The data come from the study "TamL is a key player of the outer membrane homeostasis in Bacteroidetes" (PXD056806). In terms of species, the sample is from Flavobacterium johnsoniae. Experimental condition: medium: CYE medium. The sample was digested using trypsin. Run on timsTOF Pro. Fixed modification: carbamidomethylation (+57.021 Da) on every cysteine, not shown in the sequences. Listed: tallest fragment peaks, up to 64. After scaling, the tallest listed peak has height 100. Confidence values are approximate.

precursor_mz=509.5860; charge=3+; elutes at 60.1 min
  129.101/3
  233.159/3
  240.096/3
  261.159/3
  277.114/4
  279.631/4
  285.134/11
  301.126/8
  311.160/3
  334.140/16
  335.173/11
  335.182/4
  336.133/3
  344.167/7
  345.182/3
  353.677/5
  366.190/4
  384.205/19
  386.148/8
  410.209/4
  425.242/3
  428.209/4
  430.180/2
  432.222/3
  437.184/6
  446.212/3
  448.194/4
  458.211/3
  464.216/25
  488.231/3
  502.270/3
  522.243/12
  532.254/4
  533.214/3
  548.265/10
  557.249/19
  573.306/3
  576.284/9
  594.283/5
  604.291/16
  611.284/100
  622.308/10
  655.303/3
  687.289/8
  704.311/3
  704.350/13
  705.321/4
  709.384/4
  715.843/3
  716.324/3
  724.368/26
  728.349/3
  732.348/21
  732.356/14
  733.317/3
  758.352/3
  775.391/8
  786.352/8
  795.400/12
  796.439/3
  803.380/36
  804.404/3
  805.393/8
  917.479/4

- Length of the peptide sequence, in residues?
  A total of 13 residues.

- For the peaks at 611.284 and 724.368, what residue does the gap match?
  The step is 113.084; leucine or isoleucine (L/I) has residue mass 113.084 and matches it.

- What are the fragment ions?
  y3 at 335.173, y4 at 464.216, y5 at 611.284, y6 at 724.368, y7 at 795.400, b3 at 384.205, b5 at 604.291, b6 at 732.348, b7 at 803.380, y1-H2O at 129.101, y4-H2O at 446.212, y6-H2O++ at 353.677, b3-H2O at 366.190, b7-NH3 at 786.352, a6 at 704.350, a7 at 775.391, int IF at 261.159, int FH at 285.134, int FEG at 334.140, int FHY at 448.194

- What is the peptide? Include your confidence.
  VFHYGQAIFEGMK
Estimated confidence: confident

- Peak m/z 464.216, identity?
  m/z 464.216 corresponds to y4, i.e. the last 4 residues (EGMK), charge 1+.

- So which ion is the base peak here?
  The peak at m/z 611.284 is y5: the last 5 residues (FEGMK), charge 1+.